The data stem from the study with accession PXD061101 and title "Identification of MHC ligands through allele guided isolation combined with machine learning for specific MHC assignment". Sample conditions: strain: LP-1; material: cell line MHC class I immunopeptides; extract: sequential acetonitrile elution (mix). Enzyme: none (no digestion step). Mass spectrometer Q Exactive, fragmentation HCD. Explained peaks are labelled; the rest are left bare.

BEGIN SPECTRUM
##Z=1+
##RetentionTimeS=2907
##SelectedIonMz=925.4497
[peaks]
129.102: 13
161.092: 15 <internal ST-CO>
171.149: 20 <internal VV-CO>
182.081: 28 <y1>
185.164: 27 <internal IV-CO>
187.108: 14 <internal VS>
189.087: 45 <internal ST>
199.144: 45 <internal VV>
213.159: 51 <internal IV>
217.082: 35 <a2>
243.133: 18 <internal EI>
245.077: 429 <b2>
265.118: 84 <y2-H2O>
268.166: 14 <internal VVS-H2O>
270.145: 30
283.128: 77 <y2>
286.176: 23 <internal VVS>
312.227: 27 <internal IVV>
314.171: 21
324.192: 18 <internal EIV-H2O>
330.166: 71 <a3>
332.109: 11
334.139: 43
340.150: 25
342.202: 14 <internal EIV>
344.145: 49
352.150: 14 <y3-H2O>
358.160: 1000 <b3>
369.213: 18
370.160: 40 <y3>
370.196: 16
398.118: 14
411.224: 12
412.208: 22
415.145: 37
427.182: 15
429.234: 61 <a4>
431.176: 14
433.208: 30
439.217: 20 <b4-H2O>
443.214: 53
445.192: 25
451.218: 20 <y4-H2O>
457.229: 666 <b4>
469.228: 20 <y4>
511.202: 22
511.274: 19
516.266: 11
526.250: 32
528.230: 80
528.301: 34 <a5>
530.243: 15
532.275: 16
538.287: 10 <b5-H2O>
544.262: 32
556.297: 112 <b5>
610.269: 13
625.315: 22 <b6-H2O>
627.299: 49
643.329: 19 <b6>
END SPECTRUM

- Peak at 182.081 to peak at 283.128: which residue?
  For a gap of 101.047, the match is threonine (T), with residue mass 101.048.

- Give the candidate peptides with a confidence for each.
  DEIVVSTY [0.99]

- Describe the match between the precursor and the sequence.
  The mass error is -1.7 ppm, as the calculated m/z is 925.4513.